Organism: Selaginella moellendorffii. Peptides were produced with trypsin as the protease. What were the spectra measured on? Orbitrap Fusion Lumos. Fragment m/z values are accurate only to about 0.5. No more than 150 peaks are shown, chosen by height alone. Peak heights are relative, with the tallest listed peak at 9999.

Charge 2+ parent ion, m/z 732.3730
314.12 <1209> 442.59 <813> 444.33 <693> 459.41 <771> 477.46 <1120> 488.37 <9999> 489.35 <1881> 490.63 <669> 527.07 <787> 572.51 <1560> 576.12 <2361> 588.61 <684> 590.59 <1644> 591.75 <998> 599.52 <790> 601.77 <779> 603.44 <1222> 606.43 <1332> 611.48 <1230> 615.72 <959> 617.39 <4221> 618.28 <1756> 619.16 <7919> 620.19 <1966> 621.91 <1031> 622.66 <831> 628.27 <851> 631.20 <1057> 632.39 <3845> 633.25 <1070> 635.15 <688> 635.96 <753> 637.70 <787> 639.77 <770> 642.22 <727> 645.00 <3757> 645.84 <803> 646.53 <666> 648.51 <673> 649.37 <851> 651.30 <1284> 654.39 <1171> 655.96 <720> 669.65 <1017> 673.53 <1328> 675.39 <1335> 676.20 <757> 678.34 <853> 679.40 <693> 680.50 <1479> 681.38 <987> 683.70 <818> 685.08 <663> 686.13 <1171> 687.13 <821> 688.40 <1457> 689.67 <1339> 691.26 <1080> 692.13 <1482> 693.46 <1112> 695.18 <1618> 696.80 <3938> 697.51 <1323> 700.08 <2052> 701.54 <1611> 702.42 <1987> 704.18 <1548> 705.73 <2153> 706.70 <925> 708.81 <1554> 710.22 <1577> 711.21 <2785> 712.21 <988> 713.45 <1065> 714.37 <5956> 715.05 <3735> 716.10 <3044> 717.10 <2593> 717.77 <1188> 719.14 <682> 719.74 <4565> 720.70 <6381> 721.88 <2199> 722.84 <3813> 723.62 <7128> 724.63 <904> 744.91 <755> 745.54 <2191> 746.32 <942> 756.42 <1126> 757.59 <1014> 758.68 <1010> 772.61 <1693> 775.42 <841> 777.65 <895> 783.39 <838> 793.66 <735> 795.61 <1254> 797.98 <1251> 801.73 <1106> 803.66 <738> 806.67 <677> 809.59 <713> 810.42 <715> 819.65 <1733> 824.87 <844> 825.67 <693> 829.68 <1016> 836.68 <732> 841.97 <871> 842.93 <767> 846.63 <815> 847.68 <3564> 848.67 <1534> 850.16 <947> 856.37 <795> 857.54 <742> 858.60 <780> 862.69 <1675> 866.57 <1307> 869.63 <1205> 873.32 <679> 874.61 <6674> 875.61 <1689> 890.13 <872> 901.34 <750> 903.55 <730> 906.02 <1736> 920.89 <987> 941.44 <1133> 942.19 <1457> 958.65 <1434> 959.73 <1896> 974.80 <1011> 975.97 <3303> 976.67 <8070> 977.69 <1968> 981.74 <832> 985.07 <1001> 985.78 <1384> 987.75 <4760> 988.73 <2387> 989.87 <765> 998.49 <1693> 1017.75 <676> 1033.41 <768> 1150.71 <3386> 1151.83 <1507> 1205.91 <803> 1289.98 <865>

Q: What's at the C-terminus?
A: The residue is arginine (R).

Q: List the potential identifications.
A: SLLYLEQEPSER 0.99

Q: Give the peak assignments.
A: 488.37 -> y4, 976.67 -> b8, 723.62 -> parent-18^2, 874.61 -> y7, 987.75 -> y8, 719.74 -> b6, 617.39 -> y5, 632.39 -> y10^2, 847.68 -> b7, 1150.71 -> y9, 988.73 -> y8 M+1, 745.54 -> y6, 977.69 -> b8 M+1, 489.35 -> y4 M+1, 618.28 -> y5 M+1, 875.61 -> y7 M+1, 590.59 -> b5, 701.54 -> b6-18, 572.51 -> b5-18, 848.67 -> b7 M+1, 1151.83 -> y9 M+1, 958.65 -> b8-18, 477.46 -> b4, 829.68 -> b7-18, 599.52 -> y5-18, 459.41 -> b4-18